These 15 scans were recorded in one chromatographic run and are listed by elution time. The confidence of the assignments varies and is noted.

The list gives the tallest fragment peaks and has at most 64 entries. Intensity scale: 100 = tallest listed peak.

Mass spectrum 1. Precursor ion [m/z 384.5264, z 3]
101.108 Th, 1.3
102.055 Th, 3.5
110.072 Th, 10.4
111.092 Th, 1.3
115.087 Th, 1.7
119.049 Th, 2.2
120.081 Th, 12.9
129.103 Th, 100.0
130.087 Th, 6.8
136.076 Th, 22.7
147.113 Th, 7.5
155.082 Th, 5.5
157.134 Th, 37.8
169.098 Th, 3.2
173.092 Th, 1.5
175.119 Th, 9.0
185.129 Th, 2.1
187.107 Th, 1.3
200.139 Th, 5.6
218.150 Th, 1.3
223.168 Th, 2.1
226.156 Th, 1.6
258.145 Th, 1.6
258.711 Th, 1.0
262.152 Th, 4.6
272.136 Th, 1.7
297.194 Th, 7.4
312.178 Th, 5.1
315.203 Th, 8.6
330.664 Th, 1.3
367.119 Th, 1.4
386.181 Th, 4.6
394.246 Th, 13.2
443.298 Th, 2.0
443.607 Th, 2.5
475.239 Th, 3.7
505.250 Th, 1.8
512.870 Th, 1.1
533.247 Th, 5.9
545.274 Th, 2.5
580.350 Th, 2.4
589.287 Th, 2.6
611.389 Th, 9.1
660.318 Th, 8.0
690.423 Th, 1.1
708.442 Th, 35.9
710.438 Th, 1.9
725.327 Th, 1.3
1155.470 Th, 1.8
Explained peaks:
175.119 → y1
312.178 → y2
475.239 → y3
589.287 → y4
660.318 → y5
330.664 → y5++
545.274 → b5-H2O
102.055 → a1
173.092 → a2
101.108 → Imm-K
110.072 → Imm-H
136.076 → Imm-Y
Best hit: EAYKANYHR
Probability: 85%
Likely co-fragmented peptide: AIGAKPPAKPAK, charge 3, m/z 383.58; its peaks: y1 147.113, b2 185.129, y2 218.150, y3 315.203, y4 443.298, y6 611.389, y7 708.442

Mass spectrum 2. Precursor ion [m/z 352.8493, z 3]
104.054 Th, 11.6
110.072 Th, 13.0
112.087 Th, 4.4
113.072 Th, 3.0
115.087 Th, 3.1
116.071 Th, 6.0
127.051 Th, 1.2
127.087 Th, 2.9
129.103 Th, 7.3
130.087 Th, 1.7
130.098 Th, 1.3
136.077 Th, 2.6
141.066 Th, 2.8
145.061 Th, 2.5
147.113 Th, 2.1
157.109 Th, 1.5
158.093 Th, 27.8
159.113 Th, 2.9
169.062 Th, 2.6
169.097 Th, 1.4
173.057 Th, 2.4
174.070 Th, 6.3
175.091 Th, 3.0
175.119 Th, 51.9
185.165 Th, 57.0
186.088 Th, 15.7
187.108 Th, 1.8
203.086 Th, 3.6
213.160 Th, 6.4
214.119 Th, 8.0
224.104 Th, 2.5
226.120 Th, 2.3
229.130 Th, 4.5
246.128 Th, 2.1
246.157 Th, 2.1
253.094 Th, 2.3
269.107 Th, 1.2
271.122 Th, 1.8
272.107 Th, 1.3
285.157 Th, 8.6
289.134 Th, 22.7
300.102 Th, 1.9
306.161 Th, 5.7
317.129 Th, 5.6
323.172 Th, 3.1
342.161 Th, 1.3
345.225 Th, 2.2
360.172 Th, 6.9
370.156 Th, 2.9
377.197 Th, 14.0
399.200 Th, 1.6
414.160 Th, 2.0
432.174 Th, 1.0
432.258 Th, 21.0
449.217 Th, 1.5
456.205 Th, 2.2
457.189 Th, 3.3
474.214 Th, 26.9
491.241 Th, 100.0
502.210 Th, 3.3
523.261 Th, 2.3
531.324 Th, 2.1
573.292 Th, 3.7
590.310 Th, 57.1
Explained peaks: no ion series assigned
Best hit: unidentified

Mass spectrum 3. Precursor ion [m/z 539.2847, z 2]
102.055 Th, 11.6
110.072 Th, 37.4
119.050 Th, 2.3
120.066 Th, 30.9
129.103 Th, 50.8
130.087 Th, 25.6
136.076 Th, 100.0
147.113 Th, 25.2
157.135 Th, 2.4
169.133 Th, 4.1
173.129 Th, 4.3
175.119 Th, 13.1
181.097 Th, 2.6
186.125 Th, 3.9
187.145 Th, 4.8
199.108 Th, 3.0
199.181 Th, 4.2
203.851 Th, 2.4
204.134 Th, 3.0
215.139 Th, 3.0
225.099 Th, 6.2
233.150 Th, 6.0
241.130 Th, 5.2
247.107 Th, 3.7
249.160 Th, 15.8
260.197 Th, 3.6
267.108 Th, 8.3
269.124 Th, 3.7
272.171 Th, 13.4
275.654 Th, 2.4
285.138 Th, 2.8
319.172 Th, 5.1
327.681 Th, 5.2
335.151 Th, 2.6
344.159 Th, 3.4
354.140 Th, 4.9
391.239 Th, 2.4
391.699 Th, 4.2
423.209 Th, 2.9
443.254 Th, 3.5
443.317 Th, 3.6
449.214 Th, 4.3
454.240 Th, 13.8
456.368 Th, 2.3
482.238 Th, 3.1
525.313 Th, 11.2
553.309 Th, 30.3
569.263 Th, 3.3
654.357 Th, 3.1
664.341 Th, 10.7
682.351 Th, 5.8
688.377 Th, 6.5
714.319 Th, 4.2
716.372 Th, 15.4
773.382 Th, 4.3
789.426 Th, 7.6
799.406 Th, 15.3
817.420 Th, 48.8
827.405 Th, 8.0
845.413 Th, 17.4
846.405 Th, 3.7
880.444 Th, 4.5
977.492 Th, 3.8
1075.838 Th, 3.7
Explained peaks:
120.066 → y1
233.150 → y2
482.238 → b4
569.263 → b5
285.138 → b5++
682.351 → b6
845.413 → b7
423.209 → b7++
102.055 → y1-H2O
215.139 → y2-H2O
199.108 → b2-NH3
664.341 → b6-H2O
827.405 → b7-H2O
454.240 → a4
654.357 → a6
817.420 → a7
354.140 → int. EHS
110.072 → Imm-H
136.076 → Imm-Y
Best hit: SKEHSLYIT
Probability: 70%

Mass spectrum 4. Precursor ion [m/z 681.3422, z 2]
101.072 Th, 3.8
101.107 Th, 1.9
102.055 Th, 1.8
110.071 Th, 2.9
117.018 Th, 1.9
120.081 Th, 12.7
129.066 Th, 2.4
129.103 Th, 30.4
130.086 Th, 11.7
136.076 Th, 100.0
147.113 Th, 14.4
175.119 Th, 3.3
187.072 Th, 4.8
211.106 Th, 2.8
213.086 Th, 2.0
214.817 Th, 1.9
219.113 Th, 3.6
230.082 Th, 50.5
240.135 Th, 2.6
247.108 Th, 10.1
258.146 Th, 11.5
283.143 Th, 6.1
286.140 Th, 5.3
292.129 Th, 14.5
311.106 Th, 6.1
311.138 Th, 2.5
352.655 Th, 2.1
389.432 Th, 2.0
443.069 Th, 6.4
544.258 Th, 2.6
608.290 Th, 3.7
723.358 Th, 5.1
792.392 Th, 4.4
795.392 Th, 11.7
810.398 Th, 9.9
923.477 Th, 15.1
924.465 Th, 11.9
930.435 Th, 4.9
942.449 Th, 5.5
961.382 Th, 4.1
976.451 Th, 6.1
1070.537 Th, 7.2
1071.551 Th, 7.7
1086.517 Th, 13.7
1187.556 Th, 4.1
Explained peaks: no ion series assigned
Best hit: no peptide assigned

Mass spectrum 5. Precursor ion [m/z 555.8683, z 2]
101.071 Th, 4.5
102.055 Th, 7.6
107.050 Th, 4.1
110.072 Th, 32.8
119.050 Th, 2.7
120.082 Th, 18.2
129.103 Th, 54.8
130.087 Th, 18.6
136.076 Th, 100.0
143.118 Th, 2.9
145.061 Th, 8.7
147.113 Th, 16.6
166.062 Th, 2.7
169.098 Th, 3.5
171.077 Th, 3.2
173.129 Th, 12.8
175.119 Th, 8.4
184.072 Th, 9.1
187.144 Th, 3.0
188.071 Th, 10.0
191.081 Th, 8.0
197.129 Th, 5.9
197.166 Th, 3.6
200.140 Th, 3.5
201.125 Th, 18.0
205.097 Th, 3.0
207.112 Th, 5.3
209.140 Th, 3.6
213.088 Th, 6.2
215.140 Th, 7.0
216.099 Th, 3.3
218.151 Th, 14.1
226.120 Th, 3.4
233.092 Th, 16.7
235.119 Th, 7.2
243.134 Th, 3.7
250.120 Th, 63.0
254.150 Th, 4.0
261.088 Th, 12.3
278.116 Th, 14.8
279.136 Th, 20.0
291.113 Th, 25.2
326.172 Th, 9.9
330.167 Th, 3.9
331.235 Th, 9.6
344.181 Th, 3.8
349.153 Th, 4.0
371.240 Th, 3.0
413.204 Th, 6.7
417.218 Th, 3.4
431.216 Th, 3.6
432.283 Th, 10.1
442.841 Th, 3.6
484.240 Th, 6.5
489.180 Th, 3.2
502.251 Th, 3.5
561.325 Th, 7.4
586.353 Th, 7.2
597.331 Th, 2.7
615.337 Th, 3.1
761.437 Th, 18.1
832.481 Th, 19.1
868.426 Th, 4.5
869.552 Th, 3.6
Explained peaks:
147.113 → y1
586.353 → y6
869.552 → y9
129.103 → y1-H2O
130.087 → y1-NH3
Best hit: KILGLPVVSGK
Probability: 40%
Likely co-fragmented peptide: NYASLETLAK, charge 2, m/z 555.30; its peaks: y2 218.151, b2 278.116, y3 331.235, b3 349.153, y4 432.283, y5 561.325, y7 761.437, y8 832.481

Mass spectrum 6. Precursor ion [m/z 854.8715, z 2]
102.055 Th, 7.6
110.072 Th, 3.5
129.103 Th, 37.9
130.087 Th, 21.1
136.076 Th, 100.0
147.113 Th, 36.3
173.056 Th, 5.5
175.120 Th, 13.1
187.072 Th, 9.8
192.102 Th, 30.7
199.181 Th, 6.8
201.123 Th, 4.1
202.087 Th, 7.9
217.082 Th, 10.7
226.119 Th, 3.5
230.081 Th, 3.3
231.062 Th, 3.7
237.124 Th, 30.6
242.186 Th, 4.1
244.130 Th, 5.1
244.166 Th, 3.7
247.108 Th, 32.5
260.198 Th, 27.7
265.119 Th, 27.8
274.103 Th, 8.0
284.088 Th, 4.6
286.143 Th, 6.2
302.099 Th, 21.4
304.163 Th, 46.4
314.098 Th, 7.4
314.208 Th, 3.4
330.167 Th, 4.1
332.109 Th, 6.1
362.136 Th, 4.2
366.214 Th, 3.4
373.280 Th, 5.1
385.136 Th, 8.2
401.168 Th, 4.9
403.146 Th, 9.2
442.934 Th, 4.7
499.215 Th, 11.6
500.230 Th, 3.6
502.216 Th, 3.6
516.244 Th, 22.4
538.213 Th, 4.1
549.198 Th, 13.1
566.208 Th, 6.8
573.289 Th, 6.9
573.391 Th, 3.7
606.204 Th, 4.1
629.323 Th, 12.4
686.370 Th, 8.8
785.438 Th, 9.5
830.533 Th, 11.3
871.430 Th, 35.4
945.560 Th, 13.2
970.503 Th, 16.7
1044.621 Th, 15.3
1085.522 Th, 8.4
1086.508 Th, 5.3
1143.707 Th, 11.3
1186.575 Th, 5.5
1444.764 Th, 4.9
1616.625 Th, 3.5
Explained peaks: no ion series assigned
Best hit: no reliable match

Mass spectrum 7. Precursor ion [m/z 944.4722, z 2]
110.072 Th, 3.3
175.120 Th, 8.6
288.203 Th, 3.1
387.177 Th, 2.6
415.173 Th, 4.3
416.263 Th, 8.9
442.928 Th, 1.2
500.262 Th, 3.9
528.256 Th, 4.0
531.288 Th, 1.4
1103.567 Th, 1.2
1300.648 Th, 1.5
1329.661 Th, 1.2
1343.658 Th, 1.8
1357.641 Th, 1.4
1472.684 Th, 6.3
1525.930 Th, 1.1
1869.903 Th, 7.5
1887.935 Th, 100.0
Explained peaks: no ion series assigned
Best hit: no confident match

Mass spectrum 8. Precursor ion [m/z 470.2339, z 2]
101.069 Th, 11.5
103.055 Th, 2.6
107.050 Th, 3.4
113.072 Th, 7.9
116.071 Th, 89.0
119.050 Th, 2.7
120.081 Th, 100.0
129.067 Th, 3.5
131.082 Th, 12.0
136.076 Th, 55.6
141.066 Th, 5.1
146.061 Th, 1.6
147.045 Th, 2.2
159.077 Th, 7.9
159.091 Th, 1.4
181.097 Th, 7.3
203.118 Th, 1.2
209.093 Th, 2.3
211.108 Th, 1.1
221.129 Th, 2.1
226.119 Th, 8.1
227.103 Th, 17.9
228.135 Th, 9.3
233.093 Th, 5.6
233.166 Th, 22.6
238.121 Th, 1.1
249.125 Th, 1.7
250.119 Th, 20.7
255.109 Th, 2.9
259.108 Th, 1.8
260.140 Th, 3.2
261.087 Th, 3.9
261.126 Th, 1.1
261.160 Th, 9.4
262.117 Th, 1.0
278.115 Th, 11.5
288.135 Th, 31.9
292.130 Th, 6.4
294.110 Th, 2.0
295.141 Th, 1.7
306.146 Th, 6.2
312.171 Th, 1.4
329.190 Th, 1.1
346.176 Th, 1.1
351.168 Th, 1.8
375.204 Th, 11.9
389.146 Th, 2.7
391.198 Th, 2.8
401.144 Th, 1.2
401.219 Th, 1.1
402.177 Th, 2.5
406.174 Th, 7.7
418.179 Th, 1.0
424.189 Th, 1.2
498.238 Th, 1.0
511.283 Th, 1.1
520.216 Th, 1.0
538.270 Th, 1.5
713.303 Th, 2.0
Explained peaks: no ion series assigned
Best hit: unassigned

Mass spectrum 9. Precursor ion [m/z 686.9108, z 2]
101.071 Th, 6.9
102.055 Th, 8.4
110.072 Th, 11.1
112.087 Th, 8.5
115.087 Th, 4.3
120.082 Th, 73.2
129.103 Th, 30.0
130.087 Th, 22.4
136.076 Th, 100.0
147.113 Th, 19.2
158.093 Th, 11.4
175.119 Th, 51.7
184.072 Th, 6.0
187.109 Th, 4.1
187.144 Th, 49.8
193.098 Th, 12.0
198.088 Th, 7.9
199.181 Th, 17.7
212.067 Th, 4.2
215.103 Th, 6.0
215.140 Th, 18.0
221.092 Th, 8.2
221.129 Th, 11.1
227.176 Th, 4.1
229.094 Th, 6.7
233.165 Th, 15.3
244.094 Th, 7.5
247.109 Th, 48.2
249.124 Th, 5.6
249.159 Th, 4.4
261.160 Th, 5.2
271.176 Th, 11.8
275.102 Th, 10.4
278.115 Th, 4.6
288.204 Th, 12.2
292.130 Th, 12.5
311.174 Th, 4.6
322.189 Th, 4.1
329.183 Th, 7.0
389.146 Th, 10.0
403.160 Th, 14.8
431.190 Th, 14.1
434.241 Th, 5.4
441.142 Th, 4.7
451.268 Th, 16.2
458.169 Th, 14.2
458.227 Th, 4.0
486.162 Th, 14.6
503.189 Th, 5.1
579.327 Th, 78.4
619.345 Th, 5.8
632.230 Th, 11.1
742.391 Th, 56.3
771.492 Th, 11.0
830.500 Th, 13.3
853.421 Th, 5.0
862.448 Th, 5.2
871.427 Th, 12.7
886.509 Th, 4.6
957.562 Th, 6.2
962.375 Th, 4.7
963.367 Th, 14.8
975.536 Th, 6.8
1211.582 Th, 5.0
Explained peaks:
147.113 → y1
830.500 → y8
215.140 → b2
329.183 → b3
129.103 → y1-H2O
130.087 → y1-NH3
311.174 → b3-H2O
187.144 → a2
102.055 → Imm-E
Best hit: TLNTLAESGILIK
Probability: 40%

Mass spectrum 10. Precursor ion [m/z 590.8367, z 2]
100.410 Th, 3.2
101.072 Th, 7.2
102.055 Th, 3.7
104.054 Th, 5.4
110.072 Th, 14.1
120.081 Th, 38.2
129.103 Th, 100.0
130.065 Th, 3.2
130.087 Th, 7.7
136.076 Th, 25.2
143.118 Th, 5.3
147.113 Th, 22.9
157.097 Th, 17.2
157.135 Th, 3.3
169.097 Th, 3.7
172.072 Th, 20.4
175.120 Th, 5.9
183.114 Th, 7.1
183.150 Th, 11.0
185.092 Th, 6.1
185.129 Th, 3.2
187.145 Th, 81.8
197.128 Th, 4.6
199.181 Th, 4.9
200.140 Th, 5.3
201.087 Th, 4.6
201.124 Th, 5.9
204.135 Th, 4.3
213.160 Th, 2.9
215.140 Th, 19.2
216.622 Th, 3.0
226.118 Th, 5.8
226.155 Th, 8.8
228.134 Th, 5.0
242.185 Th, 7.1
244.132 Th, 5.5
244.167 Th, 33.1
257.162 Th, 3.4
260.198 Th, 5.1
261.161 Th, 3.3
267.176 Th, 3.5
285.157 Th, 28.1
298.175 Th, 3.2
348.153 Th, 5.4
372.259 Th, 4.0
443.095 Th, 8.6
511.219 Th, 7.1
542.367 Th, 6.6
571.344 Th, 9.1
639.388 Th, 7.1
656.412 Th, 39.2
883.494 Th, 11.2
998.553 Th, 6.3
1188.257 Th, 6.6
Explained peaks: no ion series assigned
Best hit: unidentified
A peptide near this m/z would explain some peaks: TLDKLIENAINGIKPK, charge 3, m/z 589.69; its peaks: y1 147.113, b2 215.140, y2 244.167, y3 372.259, y5 542.367, b5 571.344, y6 656.412, b9 998.553

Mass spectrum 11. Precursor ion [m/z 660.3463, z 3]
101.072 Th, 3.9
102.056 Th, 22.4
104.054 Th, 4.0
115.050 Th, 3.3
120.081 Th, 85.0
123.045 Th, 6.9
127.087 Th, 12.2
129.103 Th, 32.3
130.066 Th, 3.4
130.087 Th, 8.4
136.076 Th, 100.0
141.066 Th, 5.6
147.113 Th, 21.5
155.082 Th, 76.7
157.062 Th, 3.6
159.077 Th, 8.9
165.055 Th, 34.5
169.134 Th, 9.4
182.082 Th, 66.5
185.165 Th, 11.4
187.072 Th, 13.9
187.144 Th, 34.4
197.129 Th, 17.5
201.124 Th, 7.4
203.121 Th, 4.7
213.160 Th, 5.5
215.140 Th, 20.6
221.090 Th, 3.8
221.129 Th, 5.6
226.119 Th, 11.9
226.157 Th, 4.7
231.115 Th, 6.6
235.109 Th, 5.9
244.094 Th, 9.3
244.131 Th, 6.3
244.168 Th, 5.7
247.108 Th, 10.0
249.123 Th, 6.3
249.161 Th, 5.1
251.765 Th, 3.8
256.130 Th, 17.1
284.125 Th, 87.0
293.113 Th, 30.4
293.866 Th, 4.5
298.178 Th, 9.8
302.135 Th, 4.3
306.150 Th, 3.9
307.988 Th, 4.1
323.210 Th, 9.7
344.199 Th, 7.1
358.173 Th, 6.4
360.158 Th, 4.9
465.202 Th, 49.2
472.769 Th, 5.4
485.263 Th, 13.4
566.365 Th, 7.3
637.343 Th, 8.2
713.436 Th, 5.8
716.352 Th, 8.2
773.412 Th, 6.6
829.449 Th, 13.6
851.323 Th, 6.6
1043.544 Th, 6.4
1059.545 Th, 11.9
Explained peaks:
147.113 → y1
244.168 → y2
1043.544 → y10
829.449 → y15++
159.077 → b2
129.103 → y1-H2O
130.087 → y1-NH3
226.157 → y2-H2O
141.066 → b2-H2O
101.072 → Imm-Q
104.054 → Imm-M
136.076 → Imm-Y
Best hit: TGYIM[Oxidation]LIQNDGTILADPK
Probability: 30%

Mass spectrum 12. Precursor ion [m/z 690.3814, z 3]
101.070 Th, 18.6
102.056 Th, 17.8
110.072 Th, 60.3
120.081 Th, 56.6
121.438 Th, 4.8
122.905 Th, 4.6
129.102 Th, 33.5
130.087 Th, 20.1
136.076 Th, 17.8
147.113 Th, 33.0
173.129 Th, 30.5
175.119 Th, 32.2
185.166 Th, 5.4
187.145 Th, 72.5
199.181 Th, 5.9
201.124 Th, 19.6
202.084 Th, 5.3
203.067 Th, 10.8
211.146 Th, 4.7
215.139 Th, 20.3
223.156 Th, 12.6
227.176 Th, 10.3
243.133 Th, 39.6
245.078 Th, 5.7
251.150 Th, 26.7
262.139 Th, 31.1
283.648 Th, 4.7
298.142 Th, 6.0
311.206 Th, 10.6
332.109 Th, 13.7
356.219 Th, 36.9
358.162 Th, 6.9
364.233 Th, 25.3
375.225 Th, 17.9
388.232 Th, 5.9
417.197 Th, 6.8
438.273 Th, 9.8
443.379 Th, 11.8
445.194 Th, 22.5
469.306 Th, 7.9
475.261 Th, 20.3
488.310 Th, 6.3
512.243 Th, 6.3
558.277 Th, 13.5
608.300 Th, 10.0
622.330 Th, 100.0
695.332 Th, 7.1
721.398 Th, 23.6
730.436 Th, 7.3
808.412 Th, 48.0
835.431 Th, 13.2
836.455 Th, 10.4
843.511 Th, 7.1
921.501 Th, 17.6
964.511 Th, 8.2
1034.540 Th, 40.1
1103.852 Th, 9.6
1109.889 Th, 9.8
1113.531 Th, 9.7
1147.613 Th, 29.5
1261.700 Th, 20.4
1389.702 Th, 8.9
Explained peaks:
147.113 → y1
262.139 → y2
375.225 → y3
488.310 → y4
730.436 → y6
843.511 → y7
1113.531 → b10
129.102 → y1-H2O
130.087 → y1-NH3
211.146 → b2-NH3
438.273 → b4-NH3
102.056 → Imm-E
Best hit: KVINPMDDAEIIELLIDK
Probability: 90%
Likely co-fragmented peptide: ISDEIIHLIAQNVFSNVR, charge 3, m/z 690.05; its peaks: y1 175.119, b2 201.124, y3 388.232, b4 445.194, y4 475.261, b5 558.277, y5 622.330, y6 721.398, b8 921.501, y9 1034.540

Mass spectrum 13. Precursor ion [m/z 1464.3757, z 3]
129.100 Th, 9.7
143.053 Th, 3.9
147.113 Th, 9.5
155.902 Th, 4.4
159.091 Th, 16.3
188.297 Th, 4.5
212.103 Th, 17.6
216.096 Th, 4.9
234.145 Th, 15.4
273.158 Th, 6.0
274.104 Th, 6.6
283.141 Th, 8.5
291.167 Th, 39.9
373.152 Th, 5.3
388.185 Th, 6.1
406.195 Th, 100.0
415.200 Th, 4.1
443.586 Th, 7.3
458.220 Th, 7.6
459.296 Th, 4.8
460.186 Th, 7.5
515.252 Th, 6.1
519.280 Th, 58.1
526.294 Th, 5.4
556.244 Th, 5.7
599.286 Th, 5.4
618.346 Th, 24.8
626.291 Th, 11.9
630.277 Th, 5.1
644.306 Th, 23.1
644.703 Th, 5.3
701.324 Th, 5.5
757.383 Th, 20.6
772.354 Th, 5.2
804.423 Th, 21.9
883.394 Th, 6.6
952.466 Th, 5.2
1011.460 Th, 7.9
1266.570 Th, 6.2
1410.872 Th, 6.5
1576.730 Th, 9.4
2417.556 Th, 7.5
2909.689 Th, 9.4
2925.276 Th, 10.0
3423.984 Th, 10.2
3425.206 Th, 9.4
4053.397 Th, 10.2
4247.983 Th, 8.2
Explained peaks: no ion series assigned
Best hit: no peptide assigned

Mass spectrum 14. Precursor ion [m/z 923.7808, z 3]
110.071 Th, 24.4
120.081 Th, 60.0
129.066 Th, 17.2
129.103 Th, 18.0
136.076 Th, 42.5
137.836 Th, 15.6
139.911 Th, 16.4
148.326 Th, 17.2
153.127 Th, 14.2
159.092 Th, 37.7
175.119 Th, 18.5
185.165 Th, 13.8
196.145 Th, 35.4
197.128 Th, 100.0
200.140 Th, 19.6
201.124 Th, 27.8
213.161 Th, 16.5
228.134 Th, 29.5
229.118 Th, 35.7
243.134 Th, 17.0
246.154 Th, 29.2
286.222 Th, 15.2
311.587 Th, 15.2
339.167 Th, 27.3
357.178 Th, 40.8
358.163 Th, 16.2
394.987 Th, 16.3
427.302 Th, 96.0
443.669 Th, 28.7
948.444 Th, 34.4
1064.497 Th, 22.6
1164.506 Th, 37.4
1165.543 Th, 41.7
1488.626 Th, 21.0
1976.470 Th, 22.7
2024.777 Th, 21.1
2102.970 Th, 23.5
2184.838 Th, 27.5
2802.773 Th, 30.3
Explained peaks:
175.119 → y1
246.154 → y2
948.444 → y8
1164.506 → y10
357.178 → b3
358.163 → y3-NH3
339.167 → b3-H2O
1165.543 → b10-H2O
110.071 → Imm-H
120.081 → Imm-F
159.092 → Imm-W
Best hit: QIDLEDIVQEVWHTDFSNPQEAR
Probability: 60%

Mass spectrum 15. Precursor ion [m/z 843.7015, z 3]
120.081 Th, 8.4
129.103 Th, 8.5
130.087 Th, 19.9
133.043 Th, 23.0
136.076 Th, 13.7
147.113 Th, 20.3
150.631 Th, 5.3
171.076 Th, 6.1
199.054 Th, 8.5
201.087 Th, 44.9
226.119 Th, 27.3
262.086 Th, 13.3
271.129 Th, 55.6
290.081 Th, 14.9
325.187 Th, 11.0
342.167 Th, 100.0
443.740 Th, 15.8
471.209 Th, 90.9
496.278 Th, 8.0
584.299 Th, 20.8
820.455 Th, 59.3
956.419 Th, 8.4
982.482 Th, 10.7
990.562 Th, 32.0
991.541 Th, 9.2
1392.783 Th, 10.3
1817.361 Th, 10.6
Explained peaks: no ion series assigned
Best hit: unassigned

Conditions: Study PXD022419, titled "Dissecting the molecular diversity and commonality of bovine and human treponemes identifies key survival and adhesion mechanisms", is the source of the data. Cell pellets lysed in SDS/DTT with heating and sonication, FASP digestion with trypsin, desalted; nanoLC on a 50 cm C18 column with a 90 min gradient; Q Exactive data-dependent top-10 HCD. Sample details: material: cell pellet. Protease for the digest: trypsin. Data acquired on Q Exactive.